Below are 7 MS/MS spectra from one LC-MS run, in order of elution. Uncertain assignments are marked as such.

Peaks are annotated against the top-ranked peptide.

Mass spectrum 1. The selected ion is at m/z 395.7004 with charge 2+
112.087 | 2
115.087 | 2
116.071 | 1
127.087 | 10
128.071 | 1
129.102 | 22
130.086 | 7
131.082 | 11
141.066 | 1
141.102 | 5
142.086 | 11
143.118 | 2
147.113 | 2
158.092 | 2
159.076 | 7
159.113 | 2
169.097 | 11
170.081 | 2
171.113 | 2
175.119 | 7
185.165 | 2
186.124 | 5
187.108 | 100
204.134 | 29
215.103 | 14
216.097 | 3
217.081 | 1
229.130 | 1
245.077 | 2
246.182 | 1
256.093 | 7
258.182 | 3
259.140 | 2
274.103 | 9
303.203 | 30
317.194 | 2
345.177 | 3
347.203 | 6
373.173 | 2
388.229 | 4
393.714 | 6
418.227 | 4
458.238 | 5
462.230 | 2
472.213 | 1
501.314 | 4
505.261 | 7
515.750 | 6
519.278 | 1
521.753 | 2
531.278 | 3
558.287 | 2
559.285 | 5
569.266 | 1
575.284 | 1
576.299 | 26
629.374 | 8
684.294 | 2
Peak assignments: 204.134 is y1 +K(cam); 303.203 is y2 +V; 418.227 is y3 +D; 505.261 is y4 +S; 576.299 is y5 +A; 215.103 is b2 +DV; 373.173 is b4 +AS; 186.124 is y1-H2O; 558.287 is y5-H2O; 187.108 is a2; 345.177 is a4; 131.082 is int AS-CO; 141.066 is int AS-H2O; 143.118 is int VA-CO; 159.076 is int AS; 171.113 is int VA; 256.093 is int ASD-H2O; 274.103 is int ASD
Likeliest peptide: DVASDVK(cam)
Probability correct: 40%
Other candidates: DVASD(cam)VK - 30%
Positional isomers that this scan does not fully resolve.

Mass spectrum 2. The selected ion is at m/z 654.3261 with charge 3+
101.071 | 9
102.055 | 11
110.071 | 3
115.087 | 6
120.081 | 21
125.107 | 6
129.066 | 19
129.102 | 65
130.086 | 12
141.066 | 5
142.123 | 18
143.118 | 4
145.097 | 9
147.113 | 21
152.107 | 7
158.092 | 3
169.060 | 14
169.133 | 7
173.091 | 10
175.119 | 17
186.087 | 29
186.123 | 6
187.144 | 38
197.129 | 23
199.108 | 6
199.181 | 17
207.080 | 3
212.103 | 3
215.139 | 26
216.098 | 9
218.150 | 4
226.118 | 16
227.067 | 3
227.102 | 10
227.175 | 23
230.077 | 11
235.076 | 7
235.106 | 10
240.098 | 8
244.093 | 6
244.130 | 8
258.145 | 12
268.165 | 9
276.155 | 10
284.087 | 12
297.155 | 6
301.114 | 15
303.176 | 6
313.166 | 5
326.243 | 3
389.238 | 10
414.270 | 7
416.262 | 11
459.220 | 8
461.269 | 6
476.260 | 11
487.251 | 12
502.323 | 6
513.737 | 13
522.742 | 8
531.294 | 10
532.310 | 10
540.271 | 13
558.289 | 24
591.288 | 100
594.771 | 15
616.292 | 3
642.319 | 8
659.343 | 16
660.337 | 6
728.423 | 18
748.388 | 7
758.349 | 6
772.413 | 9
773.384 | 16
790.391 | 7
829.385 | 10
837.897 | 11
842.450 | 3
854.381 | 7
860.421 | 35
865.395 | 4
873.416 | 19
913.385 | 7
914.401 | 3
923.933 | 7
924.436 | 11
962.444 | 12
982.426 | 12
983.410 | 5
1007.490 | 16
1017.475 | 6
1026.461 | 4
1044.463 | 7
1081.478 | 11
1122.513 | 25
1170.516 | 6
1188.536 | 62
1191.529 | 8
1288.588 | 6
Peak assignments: 147.113 is y1 +K; 276.155 is y2 +E; 461.269 is y4 +GK; 532.310 is y5 +A; 790.391 is y7 +EE; 962.444 is y9 +GD; 1188.536 is y11 +PE; 594.771 is y11++; 837.897 is y16++; 873.416 is y17++ +A; 923.933 is y18++ +T; 616.292 is y18+++; 215.139 is b2 +LT; 772.413 is b8; 129.102 is y1-H2O; 130.086 is y1-NH3; 258.145 is y2-H2O; 1170.516 is y11-H2O; 829.385 is y16-NH3++; 197.129 is b2-H2O; 268.165 is b3-H2O; 187.144 is a2; 216.098 is int AGS; 102.055 is Imm-E; 924.436 is y18++ M+1
Likeliest peptide: LTAGSDKVPEGDEEAGKEK isolated at M+1
Probability correct: 99%
Intensity explained: 33%
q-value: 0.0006
From protein: Uncharacterized protein (D9Q98_001262, A0A9D4TZU2)
Residues whose order the peaks leave open: G4-V8, P9-E10, G11-D12, G16-K17

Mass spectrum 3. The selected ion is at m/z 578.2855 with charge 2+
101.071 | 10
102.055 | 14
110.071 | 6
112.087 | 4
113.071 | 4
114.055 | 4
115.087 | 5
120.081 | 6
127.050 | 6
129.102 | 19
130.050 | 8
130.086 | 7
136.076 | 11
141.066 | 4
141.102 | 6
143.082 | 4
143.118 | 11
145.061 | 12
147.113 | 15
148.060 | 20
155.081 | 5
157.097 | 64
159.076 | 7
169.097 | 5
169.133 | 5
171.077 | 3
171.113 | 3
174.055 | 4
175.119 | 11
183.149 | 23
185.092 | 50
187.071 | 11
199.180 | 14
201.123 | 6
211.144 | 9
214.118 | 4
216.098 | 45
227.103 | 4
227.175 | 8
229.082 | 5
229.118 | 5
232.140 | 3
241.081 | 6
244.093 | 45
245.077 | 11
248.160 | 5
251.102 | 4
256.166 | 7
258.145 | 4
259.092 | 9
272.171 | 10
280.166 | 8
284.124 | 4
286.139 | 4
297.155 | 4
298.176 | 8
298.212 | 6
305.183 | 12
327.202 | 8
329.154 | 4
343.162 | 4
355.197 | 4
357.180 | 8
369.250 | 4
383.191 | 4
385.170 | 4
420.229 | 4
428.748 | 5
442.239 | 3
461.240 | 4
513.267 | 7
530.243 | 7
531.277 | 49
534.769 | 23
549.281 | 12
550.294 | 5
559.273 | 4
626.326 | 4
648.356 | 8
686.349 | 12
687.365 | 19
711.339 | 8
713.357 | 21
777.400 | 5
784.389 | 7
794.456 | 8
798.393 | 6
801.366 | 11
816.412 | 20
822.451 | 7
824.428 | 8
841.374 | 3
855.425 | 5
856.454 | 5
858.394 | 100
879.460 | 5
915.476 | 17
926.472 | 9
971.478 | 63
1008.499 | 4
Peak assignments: 148.060 is y1 +E; 530.243 is y5; 686.349 is y6 +R; 801.366 is y7 +D; 858.394 is y8 +G; 971.478 is y9 +L; 534.769 is y10++ +P; 185.092 is b2 +SP; 298.176 is b3 +L; 355.197 is b4 +G; 626.326 is b6 +DR; 822.451 is b8 +PV; 879.460 is b9 +G; 130.050 is y1-H2O; 259.092 is y2-H2O; 841.374 is y8-NH3; 280.166 is b3-H2O; 157.097 is a2; 327.202 is a4; 794.456 is a8; 286.139 is int LGD; 329.154 is int GDR; 383.191 is int PLGD; 442.239 is int LGDR; 102.055 is Imm-E; 112.087 is Imm-R-NH3
Likeliest peptide: SPLGDRPVGEE
Probability correct: 99%
Intensity explained: 40%
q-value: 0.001
From protein: OsmC-like protein (D9Q98_003110, A0A9D4YYP7)
Residues whose order the peaks leave open: P7-V8

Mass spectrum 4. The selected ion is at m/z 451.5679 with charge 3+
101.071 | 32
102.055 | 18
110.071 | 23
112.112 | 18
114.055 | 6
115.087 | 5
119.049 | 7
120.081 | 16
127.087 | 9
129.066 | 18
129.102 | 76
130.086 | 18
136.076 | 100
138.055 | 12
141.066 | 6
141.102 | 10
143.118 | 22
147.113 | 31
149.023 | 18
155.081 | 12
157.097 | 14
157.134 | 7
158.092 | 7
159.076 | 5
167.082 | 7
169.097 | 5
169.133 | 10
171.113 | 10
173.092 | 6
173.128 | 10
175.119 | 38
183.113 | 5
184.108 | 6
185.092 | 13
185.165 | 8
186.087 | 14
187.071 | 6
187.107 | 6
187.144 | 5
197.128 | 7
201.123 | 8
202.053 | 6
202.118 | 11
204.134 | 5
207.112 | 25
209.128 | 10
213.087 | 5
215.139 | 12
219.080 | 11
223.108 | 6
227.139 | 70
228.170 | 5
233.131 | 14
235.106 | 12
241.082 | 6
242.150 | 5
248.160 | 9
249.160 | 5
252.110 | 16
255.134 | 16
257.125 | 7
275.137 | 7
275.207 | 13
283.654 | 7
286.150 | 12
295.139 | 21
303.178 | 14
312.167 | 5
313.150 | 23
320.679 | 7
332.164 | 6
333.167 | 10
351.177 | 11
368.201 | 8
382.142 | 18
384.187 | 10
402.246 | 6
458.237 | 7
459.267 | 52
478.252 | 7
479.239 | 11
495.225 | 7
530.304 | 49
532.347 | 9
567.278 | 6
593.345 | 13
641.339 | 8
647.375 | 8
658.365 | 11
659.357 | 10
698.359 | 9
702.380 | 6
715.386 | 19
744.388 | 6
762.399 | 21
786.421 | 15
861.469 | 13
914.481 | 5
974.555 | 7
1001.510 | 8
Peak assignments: 175.119 is y1 +R; 303.178 is y2 +Q; 402.246 is y3 +V; 459.267 is y4 +G; 530.304 is y5 +A; 658.365 is y6 +Q; 715.386 is y7 +G; 786.421 is y8 +A; 914.481 is y9 +Q; 1001.510 is y10 +S; 255.134 is b2 +(+26)-DL; 567.278 is b5 +PSQ; 158.092 is y1-NH3; 286.150 is y2-NH3; 641.339 is y6-NH3; 698.359 is y7-NH3; 114.055 is a1; 227.139 is a2; 257.125 is int QAG; 295.139 is int PSQ-H2O; 313.150 is int PSQ; 384.187 is int PSQA; 101.071 is Imm-Q
Likeliest peptide: (+26)-DLPSQAGQAGVQR
Probability correct: 80%

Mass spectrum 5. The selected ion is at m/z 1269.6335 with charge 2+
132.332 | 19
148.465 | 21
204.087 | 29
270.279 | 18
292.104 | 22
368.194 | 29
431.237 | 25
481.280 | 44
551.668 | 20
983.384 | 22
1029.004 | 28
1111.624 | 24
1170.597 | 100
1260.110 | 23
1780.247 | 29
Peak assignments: 431.237 is y3 +QQR; 1170.597 is y10; 481.280 is b5; 1260.110 is precursor-NH3++; 368.194 is int PAAQ
Likeliest peptide: LPAAQPSSQQTEQPASIEEIQQR isolated at M+2
Probability correct: 35%
Other candidates: LPAAQPSSQ(deam)QTEQPASIEEIQQR isolated at M+1 - 10%; LPAAQPSSQQTEQ(deam)PASIEEIQQR isolated at M+1 - 10%; LPAAQPSSQQ(deam)TEQPASIEEIQQR isolated at M+1 - 5%
The extra dalton could be deamidation or an isotope peak.

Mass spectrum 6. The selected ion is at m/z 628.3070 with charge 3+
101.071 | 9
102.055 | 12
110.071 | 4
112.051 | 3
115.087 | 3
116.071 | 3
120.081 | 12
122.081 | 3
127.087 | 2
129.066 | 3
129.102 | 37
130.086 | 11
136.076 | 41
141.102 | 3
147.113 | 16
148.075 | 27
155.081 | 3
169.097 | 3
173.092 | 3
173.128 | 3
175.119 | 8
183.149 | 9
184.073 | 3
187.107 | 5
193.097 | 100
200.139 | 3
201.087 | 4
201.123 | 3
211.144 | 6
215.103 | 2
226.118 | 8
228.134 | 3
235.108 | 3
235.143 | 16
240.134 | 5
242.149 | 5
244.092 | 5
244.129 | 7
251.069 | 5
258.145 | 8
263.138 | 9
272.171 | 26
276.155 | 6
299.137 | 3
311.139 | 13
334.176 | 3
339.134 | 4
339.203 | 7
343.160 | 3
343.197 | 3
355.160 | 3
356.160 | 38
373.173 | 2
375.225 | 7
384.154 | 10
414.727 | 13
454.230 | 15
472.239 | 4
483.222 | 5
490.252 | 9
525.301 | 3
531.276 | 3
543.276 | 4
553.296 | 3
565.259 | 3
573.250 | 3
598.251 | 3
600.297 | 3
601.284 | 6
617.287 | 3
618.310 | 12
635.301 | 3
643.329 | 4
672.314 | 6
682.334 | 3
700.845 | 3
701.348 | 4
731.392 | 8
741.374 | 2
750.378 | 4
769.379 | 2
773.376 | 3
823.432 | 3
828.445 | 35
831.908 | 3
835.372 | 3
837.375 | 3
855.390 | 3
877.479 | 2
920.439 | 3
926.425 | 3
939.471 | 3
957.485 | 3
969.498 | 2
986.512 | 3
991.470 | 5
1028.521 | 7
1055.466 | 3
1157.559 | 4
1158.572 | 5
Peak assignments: 147.113 is y1 +K; 276.155 is y2 +E; 375.225 is y3 +V; 490.252 is y4 +D; 618.310 is y5 +Q; 731.392 is y6 +L; 828.445 is y7 +P; 414.727 is y7++; 957.485 is y8 +E; 1028.521 is y9 +A; 1157.559 is y10 +E; 643.329 is y11++ +K; 700.845 is y12++ +D; 750.378 is y13++ +V; 831.908 is y14++ +Y; 384.154 is b2 +(cam)-YY; 483.222 is b3 +V; 598.251 is b4 +D; 855.390 is b6 +KE; 926.425 is b7 +A; 1055.466 is b8 +E; 129.102 is y1-H2O; 130.086 is y1-NH3; 258.145 is y2-H2O; 472.239 is y4-H2O; 600.297 is y5-H2O; 601.284 is y5-NH3; 939.471 is y8-H2O; 741.374 is y13-H2O++; 355.160 is b5-NH3++; 837.375 is b6-H2O; 193.097 is a1; 356.160 is a2; 173.092 is int EA-CO; 183.149 is int PL-CO; 187.107 is int VD-CO; 201.087 is int EA; 211.144 is int PL; 215.103 is int VD; 235.143 is int YV-CO; 242.149 is int LQ; 244.092 is int QD; 244.129 is int DK; 263.138 is int YV; 339.203 is int PLQ; 343.160 is int QDV; 343.197 is int VDK; 373.173 is int DKE; 454.230 is int PLQD; 553.296 is int PLQDV; 682.334 is int PLQDVE; 101.071 is Imm-Q; 102.055 is Imm-E; 136.076 is Imm-Y; 701.348 is y12++ M+1; 1158.572 is y10 M+1
Likeliest peptide: (cam)-YYVDKEAEPLQDVEK
Probability correct: 90%
Intensity explained: 73%
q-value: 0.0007
From protein: Uncharacterized protein (D9Q98_006104, A0A9D4TWX3)
Residues whose order the peaks leave open: none

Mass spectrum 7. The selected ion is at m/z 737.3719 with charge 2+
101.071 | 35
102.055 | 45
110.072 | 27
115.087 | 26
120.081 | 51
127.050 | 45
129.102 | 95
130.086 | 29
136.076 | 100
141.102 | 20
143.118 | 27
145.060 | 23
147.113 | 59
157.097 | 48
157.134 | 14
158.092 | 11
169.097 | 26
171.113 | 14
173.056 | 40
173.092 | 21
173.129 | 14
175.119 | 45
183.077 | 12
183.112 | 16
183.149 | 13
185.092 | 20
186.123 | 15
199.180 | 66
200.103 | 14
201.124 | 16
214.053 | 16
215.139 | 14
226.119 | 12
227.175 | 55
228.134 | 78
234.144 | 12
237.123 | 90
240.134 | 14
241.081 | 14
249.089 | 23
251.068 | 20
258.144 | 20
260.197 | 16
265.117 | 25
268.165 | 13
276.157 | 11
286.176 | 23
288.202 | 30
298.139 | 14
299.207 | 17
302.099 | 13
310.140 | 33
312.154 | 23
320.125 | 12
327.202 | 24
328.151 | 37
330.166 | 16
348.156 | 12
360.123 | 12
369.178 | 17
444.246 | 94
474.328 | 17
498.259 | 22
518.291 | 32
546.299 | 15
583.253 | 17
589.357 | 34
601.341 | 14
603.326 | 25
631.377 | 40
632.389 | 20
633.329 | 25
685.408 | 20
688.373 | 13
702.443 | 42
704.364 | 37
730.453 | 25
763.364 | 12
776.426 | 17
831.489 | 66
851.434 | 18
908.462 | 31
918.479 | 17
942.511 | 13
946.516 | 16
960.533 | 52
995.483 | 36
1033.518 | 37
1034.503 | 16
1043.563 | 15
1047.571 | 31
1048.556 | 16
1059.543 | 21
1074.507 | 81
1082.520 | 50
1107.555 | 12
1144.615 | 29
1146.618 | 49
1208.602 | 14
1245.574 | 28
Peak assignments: 175.119 is y1 +R; 288.202 is y2 +L; 518.291 is y4 +TE; 631.377 is y5 +L; 730.453 is y6 +V; 831.489 is y7 +T; 960.533 is y8 +E; 1107.555 is y9 +M(ox); 1208.602 is y10 +T; 265.117 is b2 +TY; 158.092 is y1-NH3; 942.511 is y8-H2O; 1043.563 is y9-CH4SO; 1144.615 is y10-CH4SO; 348.156 is b3-H2O; 237.123 is a2; 102.055 is Imm-E; 136.076 is Imm-Y
Likeliest peptide: TYTM(ox)ETVLTELR isolated at M+1
Probability correct: 99%
Intensity explained: 23%
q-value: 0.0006
From protein: UBC core domain-containing protein (D9Q98_007589, A0A9D4TLH3)
Residues whose order the peaks leave open: T1-Y2, T9-E10

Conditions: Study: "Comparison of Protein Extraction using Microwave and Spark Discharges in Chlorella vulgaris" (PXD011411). The specimen is from Chlorella vulgaris. Proteins were digested with trypsin. The spectra come from Q Exactive, and fragmentation was by HCD.